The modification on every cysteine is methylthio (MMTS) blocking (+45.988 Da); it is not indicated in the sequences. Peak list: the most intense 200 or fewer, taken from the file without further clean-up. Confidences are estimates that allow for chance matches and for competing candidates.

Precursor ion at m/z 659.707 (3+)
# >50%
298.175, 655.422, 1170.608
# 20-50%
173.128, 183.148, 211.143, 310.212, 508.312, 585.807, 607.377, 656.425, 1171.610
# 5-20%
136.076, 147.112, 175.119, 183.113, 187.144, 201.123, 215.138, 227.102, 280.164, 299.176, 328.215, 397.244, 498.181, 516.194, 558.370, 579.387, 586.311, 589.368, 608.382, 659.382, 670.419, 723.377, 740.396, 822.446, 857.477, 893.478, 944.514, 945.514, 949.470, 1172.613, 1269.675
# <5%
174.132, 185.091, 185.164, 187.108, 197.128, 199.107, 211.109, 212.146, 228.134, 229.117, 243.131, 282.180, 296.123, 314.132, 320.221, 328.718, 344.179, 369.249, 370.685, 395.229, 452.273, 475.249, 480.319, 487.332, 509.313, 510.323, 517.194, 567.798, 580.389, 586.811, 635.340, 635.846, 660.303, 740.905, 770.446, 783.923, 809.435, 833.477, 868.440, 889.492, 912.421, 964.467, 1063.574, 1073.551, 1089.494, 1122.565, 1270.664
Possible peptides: {"SIPLSPIVPESSDPAALKR": "99%"}
Formula: C88H149N23O28; Theoretical neutral mass: 1976.0942 Da; Organism: Saccharomyces cerevisiae; Order not shown by the fragments: S1-I2, S5-I7, A16-K18
Fragment assignments:
175.119: y1
487.332: y4
558.370: y5
655.422: y6
328.215: y6++
770.446: y7
857.477: y8
944.514: y9
1073.551: y10
1170.608: y11
585.807: y11++
1269.675: y12
635.340: y12++
783.923: y15++
201.123: b2
298.175: b3
183.113: b2-H2O
280.164: b3-H2O
893.478: b18-NH3++
173.128: a2
183.148: IP-CO internal
185.091: SP internal
197.128: VP internal
199.107: PE-CO internal
211.143: IP internal
227.102: PE internal
296.123: PES-H2O internal
310.212: PIV internal
314.132: PES internal
395.229: PLSP internal
397.244: SPIV internal
508.312: PLSPI internal
516.194: PESSD internal
607.377: PLSPIV internal
174.132: a2 isotope
212.146: IP internal isotope
299.176: b3 isotope
328.718: y6++ isotope
509.313: PLSPI internal isotope
517.194: PESSD internal isotope
586.311: y11++ isotope
586.811: y11++ 2nd isotope
608.382: PLSPIV internal isotope
635.846: y12++ isotope
656.425: y6 isotope
945.514: y9 isotope
1171.610: y11 isotope
1172.613: y11 2nd isotope

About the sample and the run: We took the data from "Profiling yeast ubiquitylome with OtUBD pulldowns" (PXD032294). The biological source of the sample is Saccharomyces cerevisiae. Sample details: material: whole cell lysate, affinity pulldown eluate; medium: YPD; time: mid-exponential phase. The peptides come from proteins digested with trypsin. The peptides were measured on Q Exactive.